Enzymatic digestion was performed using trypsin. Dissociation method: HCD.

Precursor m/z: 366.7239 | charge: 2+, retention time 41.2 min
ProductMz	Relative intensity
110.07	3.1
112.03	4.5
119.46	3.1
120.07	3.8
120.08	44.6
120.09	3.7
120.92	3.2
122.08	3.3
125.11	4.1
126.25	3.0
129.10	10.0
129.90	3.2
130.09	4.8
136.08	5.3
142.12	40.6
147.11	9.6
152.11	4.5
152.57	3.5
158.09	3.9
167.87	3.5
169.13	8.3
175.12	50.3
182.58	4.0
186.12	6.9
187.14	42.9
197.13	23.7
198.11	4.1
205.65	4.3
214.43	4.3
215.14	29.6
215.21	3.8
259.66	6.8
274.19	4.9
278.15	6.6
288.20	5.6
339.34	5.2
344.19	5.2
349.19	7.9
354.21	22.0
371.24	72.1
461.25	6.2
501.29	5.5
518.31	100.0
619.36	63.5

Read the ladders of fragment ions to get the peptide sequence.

Precursor m/z = 366.7239, charge = 2+, neutral mass = 731.433 Da.

Take water plus a proton (19.018) as the start and read the y series from the C-terminus:
y1 175.12: +156.10 = R
y2 274.19: +99.07 = V
y3 371.24: +97.05 = P
y4 518.31: +147.07 = F
y5 619.36: +101.05 = T
End of the y ladder to MH+: 113.08 = L/I

ITFPVR, calculated mass 731.433 Da, is the peptide that was matched. These steps cannot tell L from I.

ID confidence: 95%
Identified fragments:
120.08,immonium F
158.09,y1-NH3
175.12,y1
187.14,a2
197.13,b2-H2O
215.14,b2
259.66,y4^2
274.19,y2
344.19,b3-H2O
354.21,y3-NH3
371.24,y3
501.29,y4-NH3
518.31,y4
619.36,y5